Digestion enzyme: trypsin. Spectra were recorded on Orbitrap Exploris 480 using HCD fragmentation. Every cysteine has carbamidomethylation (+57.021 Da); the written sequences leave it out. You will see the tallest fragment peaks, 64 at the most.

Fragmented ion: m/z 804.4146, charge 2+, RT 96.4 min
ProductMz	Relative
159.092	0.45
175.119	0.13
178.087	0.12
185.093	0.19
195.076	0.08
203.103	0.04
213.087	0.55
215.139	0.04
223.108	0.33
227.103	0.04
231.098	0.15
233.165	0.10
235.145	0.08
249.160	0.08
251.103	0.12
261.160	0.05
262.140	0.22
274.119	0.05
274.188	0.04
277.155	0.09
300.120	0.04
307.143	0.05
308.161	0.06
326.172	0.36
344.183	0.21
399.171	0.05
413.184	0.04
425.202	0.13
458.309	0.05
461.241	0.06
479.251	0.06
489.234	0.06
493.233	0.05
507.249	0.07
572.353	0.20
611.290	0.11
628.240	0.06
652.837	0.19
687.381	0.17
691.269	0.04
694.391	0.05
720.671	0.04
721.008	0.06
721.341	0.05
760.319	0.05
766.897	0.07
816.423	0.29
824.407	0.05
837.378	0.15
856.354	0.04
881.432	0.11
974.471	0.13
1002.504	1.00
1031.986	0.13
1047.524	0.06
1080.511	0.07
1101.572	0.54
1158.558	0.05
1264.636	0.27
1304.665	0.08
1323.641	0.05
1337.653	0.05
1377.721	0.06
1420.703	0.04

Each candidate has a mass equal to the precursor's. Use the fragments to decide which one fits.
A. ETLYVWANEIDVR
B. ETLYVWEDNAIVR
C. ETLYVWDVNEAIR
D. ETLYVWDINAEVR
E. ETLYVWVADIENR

It's B: ETLYVWEDNAIVR.

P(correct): 90%
Peaks accounted for: Imm-W at 159.092 | y1 at 175.119 | a2 at 203.103 | b2-H2O at 213.087 | TL internal at 215.139 | b2 at 231.098 | LY-CO internal at 249.160 | y2 at 274.188 | LY internal at 277.155 | b3-H2O at 326.172 | b3 at 344.183 | y4 at 458.309 | a4 at 479.251 | b4-H2O at 489.234 | b4 at 507.249 | y5 at 572.353 | y6 at 687.381 | y7 at 816.423 | y8 at 1002.504 | y9 at 1101.572 | y10 at 1264.636 | y11 at 1377.721